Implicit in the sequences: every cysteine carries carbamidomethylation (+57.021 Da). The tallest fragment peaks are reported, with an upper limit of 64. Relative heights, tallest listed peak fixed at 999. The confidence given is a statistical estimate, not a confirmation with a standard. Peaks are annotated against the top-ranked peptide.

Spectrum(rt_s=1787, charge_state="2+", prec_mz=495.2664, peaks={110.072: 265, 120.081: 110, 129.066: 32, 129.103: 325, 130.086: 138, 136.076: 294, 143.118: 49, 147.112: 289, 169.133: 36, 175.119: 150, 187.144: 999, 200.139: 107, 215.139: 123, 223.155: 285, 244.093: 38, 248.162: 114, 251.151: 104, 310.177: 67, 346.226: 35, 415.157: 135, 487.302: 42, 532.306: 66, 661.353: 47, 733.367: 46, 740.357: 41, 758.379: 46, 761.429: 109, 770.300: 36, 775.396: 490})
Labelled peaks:
y1+: 147.112
y2+: 248.162
y5+: 532.306
y6+: 661.353
y7+: 775.396
b2+: 215.139
y1-H2O+: 129.103
y1-NH3+: 130.086
a2+: 187.144
int NE: 244.093
int NENG: 415.157
Assignment: TLNENGITK [firm]
Modified residues: none
Formula: C41H72N12O16
Cleavages seen: 5 of 8
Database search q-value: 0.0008
Source protein: alpha-glucan, water dikinase (GWD, A0A3Q7GCY1)
Protein positions: 728-736
Species: Solanum lycopersicum
Neutral mass: 988.518 Da

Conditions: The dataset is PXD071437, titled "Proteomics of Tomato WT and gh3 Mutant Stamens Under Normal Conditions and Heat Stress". The sample material stems from Solanum lycopersicum. The digest was prepared with trypsin. Note that the instrument was Q Exactive.